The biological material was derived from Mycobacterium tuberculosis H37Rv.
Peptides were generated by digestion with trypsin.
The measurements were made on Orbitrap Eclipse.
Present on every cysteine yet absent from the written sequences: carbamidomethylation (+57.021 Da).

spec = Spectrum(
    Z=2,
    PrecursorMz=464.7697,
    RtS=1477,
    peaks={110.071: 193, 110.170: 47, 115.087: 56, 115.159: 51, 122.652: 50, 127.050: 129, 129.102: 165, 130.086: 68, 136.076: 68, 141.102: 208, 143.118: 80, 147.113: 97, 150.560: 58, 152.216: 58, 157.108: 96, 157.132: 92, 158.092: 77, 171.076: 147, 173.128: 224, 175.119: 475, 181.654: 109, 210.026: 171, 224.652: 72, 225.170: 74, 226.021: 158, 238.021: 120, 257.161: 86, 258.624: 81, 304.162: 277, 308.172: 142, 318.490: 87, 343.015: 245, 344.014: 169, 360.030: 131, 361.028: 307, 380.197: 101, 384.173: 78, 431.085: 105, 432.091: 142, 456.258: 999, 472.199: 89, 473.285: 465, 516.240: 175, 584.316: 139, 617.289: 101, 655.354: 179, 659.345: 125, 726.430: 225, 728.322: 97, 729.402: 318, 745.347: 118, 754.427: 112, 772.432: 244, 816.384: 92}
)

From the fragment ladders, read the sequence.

The precursor at m/z 464.7697, charge 2+, has a neutral mass of 927.525 Da.

y series, C-terminal residue first, counted from water plus a proton (19.018):
y1 175.119: +156.101 = R
y(n) 473.285: +298.166 = an unresolved gap
y(n) 659.345: +186.060 = possibly W, or A + D, or E + G
y(n) 772.432: +113.087 = L/I
Remainder from the last y ion to MH+: 156.10 = R

Here is the b series, read from the N-terminus and starting from a proton (1.007):
b(n) 456.258: +455.251 = an unresolved gap
b(n) 584.316: +128.058 = Q
b(n) 655.354: +71.038 = A
b(n) 754.427: +99.073 = V
From the final b ion to the full peptide (MH+, water subtracted): 156.09 = R

From these steps alone: RL{186.060}QAVR. L stands for leucine or isoleucine, which have the same mass.

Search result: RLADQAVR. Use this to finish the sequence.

The gap of 186.060 is AD, calculated 186.064.
Total: 927.525 Da calculated, 927.525 Da from the precursor.

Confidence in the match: 0.99
Marked peaks:
157.108 y1-H2O
158.092 y1-NH3
175.119 y1
257.161 y2-NH3
456.258 b4
473.285 y4
584.316 b5
655.354 b6
659.345 y6
726.430 a7
754.427 b7
772.432 y7